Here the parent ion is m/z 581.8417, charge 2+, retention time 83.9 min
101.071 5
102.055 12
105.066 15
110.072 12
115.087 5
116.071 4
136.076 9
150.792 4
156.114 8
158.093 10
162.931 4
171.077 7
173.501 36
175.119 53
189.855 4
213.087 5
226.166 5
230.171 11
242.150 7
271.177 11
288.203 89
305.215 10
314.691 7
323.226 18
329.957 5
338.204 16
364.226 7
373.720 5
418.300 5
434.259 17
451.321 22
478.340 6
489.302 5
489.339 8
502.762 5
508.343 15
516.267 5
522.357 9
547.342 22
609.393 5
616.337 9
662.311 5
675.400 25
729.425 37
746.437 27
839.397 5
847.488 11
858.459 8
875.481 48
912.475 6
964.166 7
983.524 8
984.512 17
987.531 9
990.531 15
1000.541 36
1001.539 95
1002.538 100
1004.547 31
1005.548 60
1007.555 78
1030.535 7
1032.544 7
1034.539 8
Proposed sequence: (+304.21)-ELQAEIR
Est. probability: 50%
Not ruled out: (+304.21)-ELQAELR [50%]
Peak identities, taking the likeliest candidate: 101.07: imm Q, 102.06: imm E, 158.09: y1-NH3, 175.12: y1, 271.18: y2-NH3, 288.20: y2, 305.22: tag ion, 434.26: b1, 547.34: b2, 616.34: y5, 675.40: b3, 729.43: y6, 746.44: b4, 847.49: a5, 858.46: b5-NH3, 875.48: b5

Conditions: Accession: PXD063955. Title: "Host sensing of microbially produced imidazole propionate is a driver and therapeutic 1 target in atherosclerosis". Taxon: Mus musculus. The protease here was trypsin. MS2 spectra: HCD, acquired on Orbitrap Fusion.